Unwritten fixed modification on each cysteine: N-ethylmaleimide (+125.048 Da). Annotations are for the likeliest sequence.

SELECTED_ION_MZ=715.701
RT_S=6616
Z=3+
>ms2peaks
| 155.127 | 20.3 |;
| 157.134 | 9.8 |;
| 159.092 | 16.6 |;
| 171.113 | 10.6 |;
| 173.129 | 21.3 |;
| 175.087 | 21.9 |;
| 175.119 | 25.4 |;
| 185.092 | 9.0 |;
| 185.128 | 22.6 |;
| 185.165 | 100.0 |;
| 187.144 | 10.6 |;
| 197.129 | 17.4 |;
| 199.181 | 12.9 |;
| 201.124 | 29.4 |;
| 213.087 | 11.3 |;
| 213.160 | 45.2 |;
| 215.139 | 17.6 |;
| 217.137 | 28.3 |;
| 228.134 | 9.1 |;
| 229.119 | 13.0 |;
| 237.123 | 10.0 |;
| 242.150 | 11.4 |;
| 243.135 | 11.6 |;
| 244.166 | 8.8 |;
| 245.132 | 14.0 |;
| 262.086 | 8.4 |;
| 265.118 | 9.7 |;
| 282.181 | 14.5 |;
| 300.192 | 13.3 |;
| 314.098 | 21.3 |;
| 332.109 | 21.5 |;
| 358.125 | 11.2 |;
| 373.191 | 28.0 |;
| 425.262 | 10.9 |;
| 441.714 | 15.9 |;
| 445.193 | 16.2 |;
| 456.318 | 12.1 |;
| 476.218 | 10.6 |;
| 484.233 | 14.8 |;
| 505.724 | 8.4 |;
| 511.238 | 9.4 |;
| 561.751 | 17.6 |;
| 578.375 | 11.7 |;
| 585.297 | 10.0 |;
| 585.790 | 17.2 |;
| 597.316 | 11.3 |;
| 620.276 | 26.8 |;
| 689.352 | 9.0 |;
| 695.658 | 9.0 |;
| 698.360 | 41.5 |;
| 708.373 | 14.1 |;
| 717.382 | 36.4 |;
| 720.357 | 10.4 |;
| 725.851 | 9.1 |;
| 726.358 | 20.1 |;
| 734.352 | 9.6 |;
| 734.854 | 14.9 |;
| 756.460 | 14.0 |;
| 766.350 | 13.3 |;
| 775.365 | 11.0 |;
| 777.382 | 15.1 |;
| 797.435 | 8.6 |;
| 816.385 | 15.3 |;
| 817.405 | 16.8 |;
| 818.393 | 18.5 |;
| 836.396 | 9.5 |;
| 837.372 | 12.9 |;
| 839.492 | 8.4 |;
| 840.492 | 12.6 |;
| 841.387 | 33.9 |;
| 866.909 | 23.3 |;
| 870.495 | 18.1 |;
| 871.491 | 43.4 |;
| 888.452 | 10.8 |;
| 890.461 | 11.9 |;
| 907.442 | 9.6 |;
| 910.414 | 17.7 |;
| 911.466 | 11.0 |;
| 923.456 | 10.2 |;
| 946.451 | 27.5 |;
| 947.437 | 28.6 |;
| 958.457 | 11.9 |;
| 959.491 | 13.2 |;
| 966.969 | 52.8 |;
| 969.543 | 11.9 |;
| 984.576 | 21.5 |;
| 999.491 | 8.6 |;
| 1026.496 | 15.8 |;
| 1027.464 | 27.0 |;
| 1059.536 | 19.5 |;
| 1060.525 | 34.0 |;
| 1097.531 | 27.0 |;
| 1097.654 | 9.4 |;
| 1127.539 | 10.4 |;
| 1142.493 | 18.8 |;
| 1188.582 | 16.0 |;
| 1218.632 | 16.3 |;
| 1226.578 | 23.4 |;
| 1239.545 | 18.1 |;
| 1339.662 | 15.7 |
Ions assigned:
ion	m/z
y1	175.119
y3	425.262
y6	698.360
y7	797.435
y8	911.466
y9	1026.496
y10	1097.531
y11	1226.578
y12	1339.662
y13(2+)	734.854
y14(2+)	816.385
y15(2+)	866.909
y16(2+)	923.456
y17(2+)	966.969
b2	213.160
b3	300.192
y13-H2O(2+)	725.851
y17-NH3(2+)	958.457
b3-H2O	282.181
a2	185.165
Best candidate: VISLTYELEADNVGTDHLR - 99%
PTMs: none
Calculated monoisotopic mass: 2144.0750 Da
Intensity explained: 28%
Backbone bonds with an ion: 14 of 18
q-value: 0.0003
Residues whose order the peaks leave open: V1-I2, G14-D16, H17-L18

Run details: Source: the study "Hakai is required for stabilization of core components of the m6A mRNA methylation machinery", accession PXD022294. Sample organism: Drosophila melanogaster. Experimental condition: strain: S2R+; material: cells; silac mix: Hakai knockdown (heavy) vs lacZ control knockdown (light), forward. The sample was digested using trypsin. Recorded with HCD fragmentation (instrument: Q Exactive Plus).